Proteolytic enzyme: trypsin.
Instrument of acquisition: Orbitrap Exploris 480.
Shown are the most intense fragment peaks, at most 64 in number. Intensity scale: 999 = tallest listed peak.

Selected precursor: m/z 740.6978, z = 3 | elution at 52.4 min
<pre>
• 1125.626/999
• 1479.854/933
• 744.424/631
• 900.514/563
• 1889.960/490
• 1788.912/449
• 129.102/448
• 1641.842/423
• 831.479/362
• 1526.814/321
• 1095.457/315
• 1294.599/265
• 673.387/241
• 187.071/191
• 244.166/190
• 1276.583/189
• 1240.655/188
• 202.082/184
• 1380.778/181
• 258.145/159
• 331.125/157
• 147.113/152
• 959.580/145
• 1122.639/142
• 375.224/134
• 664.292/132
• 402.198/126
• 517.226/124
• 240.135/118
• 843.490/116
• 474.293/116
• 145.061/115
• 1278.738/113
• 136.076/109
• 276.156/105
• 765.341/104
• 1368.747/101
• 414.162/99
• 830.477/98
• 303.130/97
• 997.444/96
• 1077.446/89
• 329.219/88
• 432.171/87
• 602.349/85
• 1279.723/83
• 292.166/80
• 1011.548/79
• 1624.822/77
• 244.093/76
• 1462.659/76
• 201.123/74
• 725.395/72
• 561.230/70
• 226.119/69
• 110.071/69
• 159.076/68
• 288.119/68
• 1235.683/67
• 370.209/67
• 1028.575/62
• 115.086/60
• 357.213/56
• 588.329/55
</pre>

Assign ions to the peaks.
147.11 is y1 +K | 276.16 is y2 +E | 375.22 is y3 +V | 474.29 is y4 +V | 602.35 is y5 +Q | 673.39 is y6 +A | 744.42 is y7 +A | 843.49 is y8 +V | 900.51 is y9 +G | 1028.58 is y10 +Q | 1125.63 is y11 +P | 1240.66 is y12 +D | 1368.75 is y13 +K | 1526.81 is y15 +GT | 1641.84 is y16 +D | 1788.91 is y17 +F | 1889.96 is y18 +T | 145.06 is b2 +SG | 202.08 is b3 +G | 331.13 is b4 +E | 432.17 is b5 +T | 1095.46 is b11 | 129.10 is y1-18 | 258.15 is y2-18 | 357.21 is y3-18 | 1011.55 is y10-17 | 1624.82 is y16-17 | 414.16 is b5-18 | 561.23 is b6-18 | 1077.45 is b11-18 | 765.34 is b16-18^2 | 303.13 is a4 | 159.08 is int. GT | 187.07 is int. GE | 226.12 is int. PQ | 244.09 is int. GGE | 288.12 is int. GET | 370.21 is int. VAAQ | 402.20 is int. DGTK

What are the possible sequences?
SGGETFDGTKDPQGVAAQVVEK [99%]

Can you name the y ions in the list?
y1, y2, y3, y4, y5, y6, y7, y8, y9, y10, y11, y12, y13, y15, y16, y17 and y18.

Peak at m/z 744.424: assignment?
m/z 744.424 is y7: the last 7 residues (AAQVVEK), charge 1+.

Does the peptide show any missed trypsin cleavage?
Yes: after K10 (1 in all).